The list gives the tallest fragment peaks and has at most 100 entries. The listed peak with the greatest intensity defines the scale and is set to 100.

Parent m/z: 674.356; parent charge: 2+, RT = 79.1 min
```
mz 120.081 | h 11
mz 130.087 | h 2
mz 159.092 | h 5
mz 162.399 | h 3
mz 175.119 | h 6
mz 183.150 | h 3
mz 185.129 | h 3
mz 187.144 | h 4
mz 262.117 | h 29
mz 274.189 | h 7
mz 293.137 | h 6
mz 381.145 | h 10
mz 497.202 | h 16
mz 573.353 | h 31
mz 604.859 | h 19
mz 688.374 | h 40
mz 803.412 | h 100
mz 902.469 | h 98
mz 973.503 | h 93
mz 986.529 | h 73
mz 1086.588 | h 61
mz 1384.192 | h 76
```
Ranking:
1. FNLAVDDIWVR 99%
Molecular formula: C63H94N16O17
Calculated mass: 1346.6983 Da
Intensity explained: 70%
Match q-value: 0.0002
Protein match: peptidylprolyl isomerase (CHLRE_01g001750v5, A8JD56)
Location: 460-470
Peak identities: 120.081 F immonium, 159.092 W immonium, 175.119 y_1, 185.129 internal LA, 262.117 b_2, 274.189 y_2, 573.353 y_4, 688.374 y_5, 803.412 y_6, 902.469 y_7, 973.503 y_8, 1086.588 y_9

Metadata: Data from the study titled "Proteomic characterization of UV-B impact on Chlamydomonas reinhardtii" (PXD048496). Source organism: Chlamydomonas reinhardtii. Conditions of this sample: material: cells, membrane-enriched pellet; treatment: UV-B; time: 16 h; medium: High Salt Medium. Protein digestion was performed with trypsin. Measurements were performed with Q Exactive HF as the instrument.